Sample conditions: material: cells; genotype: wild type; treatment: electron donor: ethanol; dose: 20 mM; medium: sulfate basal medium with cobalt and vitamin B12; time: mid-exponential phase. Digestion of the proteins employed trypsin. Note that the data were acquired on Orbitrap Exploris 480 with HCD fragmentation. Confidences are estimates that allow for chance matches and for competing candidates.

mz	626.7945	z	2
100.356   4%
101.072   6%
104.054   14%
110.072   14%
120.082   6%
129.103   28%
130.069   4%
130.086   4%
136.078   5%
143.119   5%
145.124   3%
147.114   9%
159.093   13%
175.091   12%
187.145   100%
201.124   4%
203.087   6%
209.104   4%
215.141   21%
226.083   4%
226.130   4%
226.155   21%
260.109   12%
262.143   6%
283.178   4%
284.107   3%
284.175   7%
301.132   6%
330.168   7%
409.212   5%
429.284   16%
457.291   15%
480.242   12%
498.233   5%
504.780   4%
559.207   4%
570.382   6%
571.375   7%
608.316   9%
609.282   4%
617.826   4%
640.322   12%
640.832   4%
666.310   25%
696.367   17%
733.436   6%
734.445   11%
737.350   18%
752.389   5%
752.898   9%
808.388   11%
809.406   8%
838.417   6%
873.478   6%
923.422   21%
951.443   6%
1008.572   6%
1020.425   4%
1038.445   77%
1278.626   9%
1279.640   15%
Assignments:
a2: 187.15
y10: 1038.45
y1-H2O: 129.10
y6: 666.31
b2: 215.14
y9: 923.42
y7: 737.35
y4: 480.24
y8: 808.39
y1: 147.11
b3: 330.17
y2: 262.14
imm(F): 120.08
b5-H2O: 498.23
y3: 409.21
y5: 609.28
y10-H2O: 1020.43
y1-NH3: 130.09
Candidates:
1) TLDDAAGEAFDK | 0.99
Share of listed intensity explained: 52% | Protein: tRNA N6-adenosine threonylcarbamoyltransferase (tsaD, A0A4P6I1F3) | Residues: 155-166 | Neutral mass: 1251.574 Da | Stretches of unproven order: T1-L2